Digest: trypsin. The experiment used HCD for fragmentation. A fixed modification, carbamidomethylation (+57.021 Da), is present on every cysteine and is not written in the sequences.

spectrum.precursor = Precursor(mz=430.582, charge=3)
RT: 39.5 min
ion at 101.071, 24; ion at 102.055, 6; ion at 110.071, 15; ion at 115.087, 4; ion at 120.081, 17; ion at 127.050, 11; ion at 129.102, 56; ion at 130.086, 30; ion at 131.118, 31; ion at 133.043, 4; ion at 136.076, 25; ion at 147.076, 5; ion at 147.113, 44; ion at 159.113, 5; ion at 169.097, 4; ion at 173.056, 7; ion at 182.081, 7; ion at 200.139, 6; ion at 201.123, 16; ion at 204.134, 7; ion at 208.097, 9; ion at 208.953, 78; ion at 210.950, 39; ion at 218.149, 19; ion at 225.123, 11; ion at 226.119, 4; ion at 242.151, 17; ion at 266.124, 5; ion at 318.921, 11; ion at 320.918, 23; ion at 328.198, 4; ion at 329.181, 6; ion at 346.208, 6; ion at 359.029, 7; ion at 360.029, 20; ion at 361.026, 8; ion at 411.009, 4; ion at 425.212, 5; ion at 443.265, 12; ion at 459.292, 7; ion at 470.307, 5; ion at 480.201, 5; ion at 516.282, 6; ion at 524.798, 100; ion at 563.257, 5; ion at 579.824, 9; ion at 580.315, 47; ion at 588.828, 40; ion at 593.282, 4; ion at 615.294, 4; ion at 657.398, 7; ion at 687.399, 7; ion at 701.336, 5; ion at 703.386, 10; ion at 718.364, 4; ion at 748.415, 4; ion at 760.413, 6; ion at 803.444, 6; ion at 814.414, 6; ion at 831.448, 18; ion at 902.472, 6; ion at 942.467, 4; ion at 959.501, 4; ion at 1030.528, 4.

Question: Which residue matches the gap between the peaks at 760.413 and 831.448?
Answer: It works out to 71.035, which fits alanine (A) (residue mass 71.037).

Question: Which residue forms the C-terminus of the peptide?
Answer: Lysine [K].

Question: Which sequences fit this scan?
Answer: LQYQRAALQAK
Confidence: 99%

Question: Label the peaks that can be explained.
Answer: y1 +K = 147.113; y2 +A = 218.149; y3 +Q = 346.208; y4 +L = 459.292; y8++ = 443.265; y9++ +Y = 524.798; y10++ +Q = 588.828; b2 +LQ = 242.151; b6 = 760.413; b7 +A = 831.448; y1-H2O = 129.102; y1-NH3 = 130.086; y2-H2O = 200.139; y2-NH3 = 201.123; y3-H2O = 328.198; y3-NH3 = 329.181; y9-NH3++ = 516.282; y10-NH3++ = 580.315; b2-NH3 = 225.123; b7-NH3 = 814.414; Imm-Q = 101.071; Imm-Y = 136.076